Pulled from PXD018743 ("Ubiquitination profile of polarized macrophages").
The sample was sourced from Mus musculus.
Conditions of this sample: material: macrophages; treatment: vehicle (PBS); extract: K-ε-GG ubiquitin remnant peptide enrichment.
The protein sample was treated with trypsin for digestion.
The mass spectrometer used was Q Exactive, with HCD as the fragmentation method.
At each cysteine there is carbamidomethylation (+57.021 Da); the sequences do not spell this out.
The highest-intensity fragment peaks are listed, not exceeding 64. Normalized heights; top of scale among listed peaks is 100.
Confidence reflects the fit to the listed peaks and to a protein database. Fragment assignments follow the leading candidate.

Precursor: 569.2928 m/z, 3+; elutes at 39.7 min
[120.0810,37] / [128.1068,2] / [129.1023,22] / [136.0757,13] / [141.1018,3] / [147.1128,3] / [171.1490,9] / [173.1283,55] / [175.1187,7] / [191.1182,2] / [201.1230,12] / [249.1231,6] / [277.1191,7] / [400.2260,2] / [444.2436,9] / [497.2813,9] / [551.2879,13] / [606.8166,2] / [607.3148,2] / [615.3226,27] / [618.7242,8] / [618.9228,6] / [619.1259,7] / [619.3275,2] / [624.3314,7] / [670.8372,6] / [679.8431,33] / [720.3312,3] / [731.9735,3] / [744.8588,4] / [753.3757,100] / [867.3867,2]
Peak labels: y1 at 175.1187 | y6++ at 444.2436 | y8++ at 551.2879 | y9++ at 615.3226 | y10++ at 679.8431 | y11++ at 753.3757 | b2 at 201.1230 | y10-H2O++ at 670.8372 | y11-NH3++ at 744.8588 | a2 at 173.1283 | int(FE-CO) at 249.1231 | int(FE) at 277.1191 | Imm-F at 120.0810
Best hit: SLFEQVDREQK(gg)GR [confident, 99%]
PTMs: a diglycine remnant of ubiquitin on K11
Molecular formula: C71H116N24O25
Bonds covered: 6 of 12
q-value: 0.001
Protein match: Dehydrogenase/reductase SDR family member 1 (Dhrs1, Q99L04)
Location: 73-85
Organism: Mus musculus